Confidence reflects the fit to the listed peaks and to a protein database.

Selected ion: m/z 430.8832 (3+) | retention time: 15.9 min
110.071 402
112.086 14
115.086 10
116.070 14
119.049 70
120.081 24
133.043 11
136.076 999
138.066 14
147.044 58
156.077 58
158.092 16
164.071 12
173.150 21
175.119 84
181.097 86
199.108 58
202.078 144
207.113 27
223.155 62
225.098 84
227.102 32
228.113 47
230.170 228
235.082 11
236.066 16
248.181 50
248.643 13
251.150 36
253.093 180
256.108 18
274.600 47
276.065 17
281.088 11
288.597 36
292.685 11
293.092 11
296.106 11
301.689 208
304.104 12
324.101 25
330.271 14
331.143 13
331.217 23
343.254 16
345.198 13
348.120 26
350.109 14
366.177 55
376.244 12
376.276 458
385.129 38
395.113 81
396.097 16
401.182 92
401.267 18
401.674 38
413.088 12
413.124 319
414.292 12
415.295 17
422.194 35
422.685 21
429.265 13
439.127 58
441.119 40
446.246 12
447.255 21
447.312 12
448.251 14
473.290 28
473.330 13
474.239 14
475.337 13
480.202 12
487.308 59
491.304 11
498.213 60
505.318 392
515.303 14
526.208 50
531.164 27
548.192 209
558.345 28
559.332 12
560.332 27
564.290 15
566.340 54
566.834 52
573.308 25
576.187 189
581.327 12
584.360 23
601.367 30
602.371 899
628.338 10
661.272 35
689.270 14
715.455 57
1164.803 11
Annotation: y1 +K[TMT6plex] = 376.276 | y2 +E = 505.318 | y3 +P = 602.371 | y3++ = 301.689 | y4 +I = 715.455 | y7++ +C[Carbamidomethyl]DH = 564.290 | b2 +YC[Carbamidomethyl] = 324.101 | b3 +D = 439.127 | b4 +H = 576.187 | b4++ = 288.597 | b5 +I = 689.270 | y2-H2O = 487.308 | y3-H2O = 584.360 | y3-H2O++ = 292.685 | a2 = 296.106 | a4 = 548.192 | a5 = 661.272 | internal PE-CO = 199.108 | internal HI-CO = 223.155 | internal DH-CO = 225.098 | internal PE = 227.102 | internal HI = 251.150 | internal DH = 253.093 | internal C[Carbamidomethyl]D = 276.065 | internal DHI = 366.177 | internal C[Carbamidomethyl]DH = 413.124 | internal C[Carbamidomethyl]DHI = 526.208 | imm. H = 110.071 | imm. C(cam) = 133.043 | imm. Y = 136.076 | intact tag = 230.170
Candidates, best first: {"YC[Carbamidomethyl]DHIPEK[TMT6plex]": "firm, 99%"}
Precursor mass error: +0.0 ppm
Share of listed intensity explained: 73%
Backbone bonds with an ion: 7 of 7
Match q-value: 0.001
Residues whose order the peaks leave open: none

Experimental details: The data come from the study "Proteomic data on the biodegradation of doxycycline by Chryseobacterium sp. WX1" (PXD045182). This one is from Chryseobacterium sp. P567. Conditions of this sample: strain: WX1; material: cells; time: 24 h; medium: doxycycline degradation medium. Digestion of the proteins employed trypsin. MS instrument: Orbitrap Exploris 480 | fragmentation: HCD.